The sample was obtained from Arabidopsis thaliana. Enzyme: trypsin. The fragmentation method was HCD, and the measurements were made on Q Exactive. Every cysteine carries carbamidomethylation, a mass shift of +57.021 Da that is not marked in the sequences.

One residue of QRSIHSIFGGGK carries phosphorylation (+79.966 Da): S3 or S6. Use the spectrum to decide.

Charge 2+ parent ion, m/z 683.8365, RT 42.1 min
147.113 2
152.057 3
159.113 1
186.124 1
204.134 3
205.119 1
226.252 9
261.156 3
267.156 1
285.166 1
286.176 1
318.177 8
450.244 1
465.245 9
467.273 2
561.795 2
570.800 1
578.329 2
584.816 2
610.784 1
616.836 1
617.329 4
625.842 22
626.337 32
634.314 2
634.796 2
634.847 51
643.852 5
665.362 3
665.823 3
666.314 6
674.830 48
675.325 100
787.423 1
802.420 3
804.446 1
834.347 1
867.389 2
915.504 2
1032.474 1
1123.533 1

The observation of y7+ at 665.362, y8+ at 802.420 and y9+ at 915.504 is consistent with S3 and inconsistent with S6. It sits on S3: QRS(+79.97)IHSIFGGGK.

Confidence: almost certain
Marked peaks: 147.113 = y1+, 204.134 = y2+, 261.156 = y3+, 318.177 = y4+, 465.245 = y5+, 578.329 = y6+, 665.362 = y7+, 802.420 = y8+, 915.504 = y9+, 285.166 = b2+, 610.784 = b11++, 186.124 = y2-H2O+, 267.156 = b2-H2O+, 467.273 = b4-H3PO4+, 804.446 = b7-H3PO4+, 1032.474 = b8-NH3+, 561.795 = b11-H3PO4++, 634.847 = precursor-H3PO4++, 674.830 = precursor-H2O++, 675.325 = precursor-NH3++